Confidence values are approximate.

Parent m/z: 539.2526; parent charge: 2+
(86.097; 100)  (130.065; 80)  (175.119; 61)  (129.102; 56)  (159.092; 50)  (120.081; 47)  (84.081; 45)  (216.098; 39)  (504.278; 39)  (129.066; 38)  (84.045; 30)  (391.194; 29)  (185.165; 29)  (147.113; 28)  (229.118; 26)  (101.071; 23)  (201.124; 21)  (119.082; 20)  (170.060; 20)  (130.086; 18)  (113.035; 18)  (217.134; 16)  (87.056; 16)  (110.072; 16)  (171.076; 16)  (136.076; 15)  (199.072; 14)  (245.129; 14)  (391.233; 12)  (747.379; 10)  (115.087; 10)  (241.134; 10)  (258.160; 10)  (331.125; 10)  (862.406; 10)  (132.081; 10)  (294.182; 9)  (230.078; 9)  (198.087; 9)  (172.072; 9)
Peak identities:
y1 175.119
y3 391.194
y4 504.278
y6 747.379
y7 862.406
b2 216.098
b3 331.125
b2-H2O 198.087
b2-NH3 199.072
imm E-H2O 84.045
imm L/I 86.097
imm N 87.056
imm W 159.092
Possible identities:
  TNDGWLSER - 99%
Mods: none; Share of listed intensity explained: 40%; Bond coverage: 5 of 8; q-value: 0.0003; Neutral mass: 1076.491 Da

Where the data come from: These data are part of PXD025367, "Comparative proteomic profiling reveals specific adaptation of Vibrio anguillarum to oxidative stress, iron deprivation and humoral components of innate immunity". Sampled organism(s): Vibrio anguillarum. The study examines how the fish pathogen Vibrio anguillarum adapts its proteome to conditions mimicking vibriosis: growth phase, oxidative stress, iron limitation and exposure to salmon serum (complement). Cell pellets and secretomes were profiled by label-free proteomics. The digesting enzyme was trypsin. Spectra from Q Exactive, fragmentation method HCD.